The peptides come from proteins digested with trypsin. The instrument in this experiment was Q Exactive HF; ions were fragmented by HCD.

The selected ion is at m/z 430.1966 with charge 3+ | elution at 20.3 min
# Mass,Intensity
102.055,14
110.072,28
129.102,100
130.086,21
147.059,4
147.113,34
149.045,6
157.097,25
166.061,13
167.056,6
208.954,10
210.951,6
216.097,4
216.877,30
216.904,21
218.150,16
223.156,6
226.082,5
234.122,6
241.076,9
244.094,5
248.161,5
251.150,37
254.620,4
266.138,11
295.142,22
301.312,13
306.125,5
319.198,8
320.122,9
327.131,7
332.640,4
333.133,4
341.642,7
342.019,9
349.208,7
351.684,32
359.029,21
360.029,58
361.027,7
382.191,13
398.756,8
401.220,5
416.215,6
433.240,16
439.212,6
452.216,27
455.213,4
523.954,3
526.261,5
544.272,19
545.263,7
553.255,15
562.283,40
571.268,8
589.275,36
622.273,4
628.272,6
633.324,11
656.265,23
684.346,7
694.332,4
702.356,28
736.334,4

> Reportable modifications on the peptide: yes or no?
No modifications to list.

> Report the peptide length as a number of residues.
Residue count: 12.

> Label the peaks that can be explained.
y1 at 147.113 | y2 at 218.150 | y3 at 319.198 | y4 at 433.240 | y5 at 562.283 | y6 at 633.324 | y7 at 736.334 | b2 at 251.150 | b3 at 382.191 | b4 at 439.212 | b5 at 553.255 | b6 at 656.265 | y1-H2O at 129.102 | y1-NH3 at 130.086 | y4-NH3 at 416.215 | y5-H2O at 544.272 | b6-NH3++ at 320.122 | a2 at 223.156 | a6 at 628.272 | E immonium at 102.055 | H immonium at 110.072

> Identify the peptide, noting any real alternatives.
  IHMGNCAENTAK - 0.99